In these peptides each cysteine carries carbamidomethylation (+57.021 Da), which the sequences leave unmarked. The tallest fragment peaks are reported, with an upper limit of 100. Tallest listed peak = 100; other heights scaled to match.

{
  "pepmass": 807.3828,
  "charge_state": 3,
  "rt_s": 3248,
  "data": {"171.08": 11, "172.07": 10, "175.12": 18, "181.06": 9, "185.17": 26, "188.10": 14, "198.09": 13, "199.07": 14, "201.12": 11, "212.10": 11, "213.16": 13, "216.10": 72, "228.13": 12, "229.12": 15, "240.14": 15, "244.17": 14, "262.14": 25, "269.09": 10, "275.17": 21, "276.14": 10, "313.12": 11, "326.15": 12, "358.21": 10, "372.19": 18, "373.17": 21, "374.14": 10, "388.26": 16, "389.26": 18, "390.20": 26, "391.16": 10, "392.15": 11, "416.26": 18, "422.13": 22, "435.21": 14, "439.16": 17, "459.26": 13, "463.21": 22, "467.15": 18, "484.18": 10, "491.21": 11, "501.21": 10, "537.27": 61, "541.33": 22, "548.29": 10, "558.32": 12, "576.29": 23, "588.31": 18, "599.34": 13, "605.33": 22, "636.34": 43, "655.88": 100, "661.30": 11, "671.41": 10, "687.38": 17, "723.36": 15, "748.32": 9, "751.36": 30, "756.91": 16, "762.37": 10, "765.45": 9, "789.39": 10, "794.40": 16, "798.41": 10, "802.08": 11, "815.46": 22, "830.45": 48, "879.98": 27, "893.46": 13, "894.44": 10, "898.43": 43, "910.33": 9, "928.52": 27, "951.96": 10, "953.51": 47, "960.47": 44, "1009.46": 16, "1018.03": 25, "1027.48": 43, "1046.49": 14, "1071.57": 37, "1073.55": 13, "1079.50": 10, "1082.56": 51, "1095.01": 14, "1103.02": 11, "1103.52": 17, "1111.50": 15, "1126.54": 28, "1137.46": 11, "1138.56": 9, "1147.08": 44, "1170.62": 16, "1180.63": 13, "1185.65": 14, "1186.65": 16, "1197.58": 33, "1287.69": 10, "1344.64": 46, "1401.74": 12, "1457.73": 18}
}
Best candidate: TNNGNPNNHLFAVEFDVFQDK
P(correct): 99%
Modifications: none
Precursor error: +3.0 ppm
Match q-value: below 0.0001
Protein match: Lectin-like protein At1g53070 (At1g53070, Q9LNN2)
Neutral mass: 2419.127 Da
Annotated peaks:
216.10  b2
537.27  y4
1344.64  y11
960.47  y16++
898.43  y7
1027.48  y8
636.34  y5
1197.58  y10
751.36  y6
1126.54  y9
390.20  y3
262.14  y2
576.29  int PNNHL
463.21  int PNNH
373.17  y3-NH3
372.19  y3-H2O
1457.73  y12
1103.52  y19++ iso1
1009.46  y8-H2O
723.36  int PNNHLF
199.07  b2-NH3
188.10  a2
198.09  b2-H2O
326.15  int NPN
392.15  int EFD
313.12  b3-NH3
1103.02  y19++
491.21  int VEFD
391.16  int FQD
501.21  b5
374.14  int EFD-H2O
789.39  y13-NH3++
484.18  b5-NH3
951.96  y16-NH3++
Another precursor seems to contribute: MTTECGTEVQIVGDDLLVTNPK, 3+, precursor 807.40. Ions: y2 244.17, y3 358.21, y4 459.26, y5 558.32, y6 671.41, b8 910.33, y10 1071.57, b10 1137.46

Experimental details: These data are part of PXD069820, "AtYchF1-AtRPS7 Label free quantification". This one is from Arabidopsis thaliana. The sample: material: whole seedlings; time: 11 days old. The peptides come from proteins digested with trypsin. Mass spectrometer: Orbitrap Fusion Lumos. Fragmentation method: HCD.